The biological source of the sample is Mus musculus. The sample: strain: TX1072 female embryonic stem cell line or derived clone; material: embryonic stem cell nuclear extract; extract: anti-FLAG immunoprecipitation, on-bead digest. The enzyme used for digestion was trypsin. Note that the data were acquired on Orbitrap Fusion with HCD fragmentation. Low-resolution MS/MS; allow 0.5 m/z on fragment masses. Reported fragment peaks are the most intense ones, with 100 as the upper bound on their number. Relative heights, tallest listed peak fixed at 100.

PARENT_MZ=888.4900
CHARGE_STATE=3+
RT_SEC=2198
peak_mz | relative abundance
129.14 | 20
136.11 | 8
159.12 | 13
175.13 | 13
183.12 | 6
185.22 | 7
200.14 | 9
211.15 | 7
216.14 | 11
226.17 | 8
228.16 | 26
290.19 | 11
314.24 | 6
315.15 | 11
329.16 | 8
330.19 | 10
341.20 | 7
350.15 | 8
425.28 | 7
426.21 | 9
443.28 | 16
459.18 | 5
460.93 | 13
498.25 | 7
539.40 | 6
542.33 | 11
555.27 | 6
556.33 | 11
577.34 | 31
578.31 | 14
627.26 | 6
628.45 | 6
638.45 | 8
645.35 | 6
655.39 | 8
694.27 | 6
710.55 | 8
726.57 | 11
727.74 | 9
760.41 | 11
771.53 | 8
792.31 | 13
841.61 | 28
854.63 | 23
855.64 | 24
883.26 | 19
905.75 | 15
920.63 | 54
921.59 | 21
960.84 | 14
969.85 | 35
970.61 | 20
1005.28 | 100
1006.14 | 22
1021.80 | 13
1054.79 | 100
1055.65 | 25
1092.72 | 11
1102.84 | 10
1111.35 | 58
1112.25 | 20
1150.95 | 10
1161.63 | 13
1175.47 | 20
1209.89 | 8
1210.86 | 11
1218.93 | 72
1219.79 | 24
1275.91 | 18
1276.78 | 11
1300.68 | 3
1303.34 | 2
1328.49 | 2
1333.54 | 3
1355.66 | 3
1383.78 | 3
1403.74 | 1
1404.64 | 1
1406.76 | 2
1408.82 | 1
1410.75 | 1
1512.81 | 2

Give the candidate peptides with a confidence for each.
INSQLVAQQVAQQYATPPPPKKEK (prob. 99%)

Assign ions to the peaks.
ion	m/z
y19++	1054.79
y18++	1005.28
y22++	1218.93
y20++	1111.35
y8	920.63
y17++ or b18++	969.85
y15++	841.61
b2	228.16
b8	854.63
y8 M+1	921.59
y21++	1175.47
y1-H2O	129.14
y23++	1275.91
b4	443.28
y16++	905.75
b18-H2O++ or y17-H2O++	960.84
y8++	460.93
y14++	792.31
y9	1021.80
b5	556.33
b3	315.15
y6 or b7	726.57
y10	1092.72
b4-NH3	426.21
a2	200.14
b6	655.39
imm(Y)	136.11
y22-H2O++	1209.89
b6-NH3	638.45
b2-NH3	211.15
b4-H2O	425.28
b5-NH3	539.40
y11++	628.45
y12	1383.78
b13	1408.82

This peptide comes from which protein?
RING1 and YY1-binding protein (Rybp, Q8CCI5), residues 57 to 80.

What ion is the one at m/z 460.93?
The m/z 460.93 peak is y8++, meaning the last 8 residues (PPPPKKEK), charge 2+.

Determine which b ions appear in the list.
b2, b3, b4, b5, b6, b8 and b13.

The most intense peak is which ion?
m/z 1054.79 is identified as y19++, representing the last 19 residues (VAQQVAQQYATPPPPKKEK), charge 2+.